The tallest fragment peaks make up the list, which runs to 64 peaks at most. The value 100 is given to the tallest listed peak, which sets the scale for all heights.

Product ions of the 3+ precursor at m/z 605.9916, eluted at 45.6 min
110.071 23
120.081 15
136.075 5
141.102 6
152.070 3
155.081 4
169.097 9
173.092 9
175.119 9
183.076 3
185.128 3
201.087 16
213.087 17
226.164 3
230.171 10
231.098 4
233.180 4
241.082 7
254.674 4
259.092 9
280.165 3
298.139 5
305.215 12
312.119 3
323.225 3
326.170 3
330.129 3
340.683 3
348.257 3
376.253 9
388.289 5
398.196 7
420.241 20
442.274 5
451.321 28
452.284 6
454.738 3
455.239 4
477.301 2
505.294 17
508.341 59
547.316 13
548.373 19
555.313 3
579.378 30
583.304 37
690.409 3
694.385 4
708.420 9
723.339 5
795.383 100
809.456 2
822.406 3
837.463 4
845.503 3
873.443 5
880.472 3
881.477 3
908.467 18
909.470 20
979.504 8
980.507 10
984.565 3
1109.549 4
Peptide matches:
1. [+304.2071]-DYPDLAEEAGK[+304.2071] - 0.99
Modified residues: a TMTpro tag on the N-terminus and a TMTpro tag on K11 | Matched intensity: 66% | Backbone bonds with an ion: 9 of 10 | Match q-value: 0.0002 | Protein match: Sterol carrier protein 2 (SCP2, P22307) | Species: Homo sapiens | Stretches of unproven order: P3-D4
Assigned peaks:
110.071 23 unknown
120.081 15 unknown
136.075 5 imm. Y
141.102 6 unknown
152.070 3 unknown
155.081 4 unknown
169.097 9 unknown
173.092 9 int. AE-28
175.119 9 unknown
183.076 3 int. AE-18
185.128 3 int. LA
201.087 16 int. AE
213.087 17 int. PD
226.164 3 y(1)(2+)
230.171 10 unknown
231.098 4 int. EE-28
233.180 4 unknown
241.082 7 int. EE-18
254.674 4 y(2)(2+)
259.092 9 int. EE
280.165 3 unknown
298.139 5 unknown
305.215 12 whole tag
312.119 3 int. AEE-18
323.225 3 unknown
326.170 3 int. PDL
330.129 3 int. AEE
340.683 3 unknown
348.257 3 unknown
376.253 9 unknown
388.289 5 unknown
398.196 7 unknown
420.241 20 b(1)
442.274 5 unknown
451.321 28 y(1)
452.284 6 unknown
454.738 3 unknown
455.239 4 unknown
477.301 2 unknown
505.294 17 unknown
508.341 59 y(2)
547.316 13 unknown
548.373 19 unknown
555.313 3 a(2)
579.378 30 y(3)
583.304 37 b(2)
690.409 3 y(4)-18
694.385 4 unknown
708.420 9 y(4)
723.339 5 unknown
795.383 100 b(4)
809.456 2 unknown
822.406 3 unknown
837.463 4 y(5)
845.503 3 unknown
873.443 5 unknown
880.472 3 a(5)
881.477 3 unknown
908.467 18 b(5)
909.470 20 b(5) iso1
979.504 8 b(6)
980.507 10 unknown
984.565 3 unknown
1109.549 4 unknown

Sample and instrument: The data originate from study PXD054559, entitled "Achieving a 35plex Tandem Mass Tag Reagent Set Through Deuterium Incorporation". Sample from Homo sapiens. Conditions of this sample: material: cells. Enzyme used for proteolysis: trypsin. The experiment used HCD for fragmentation.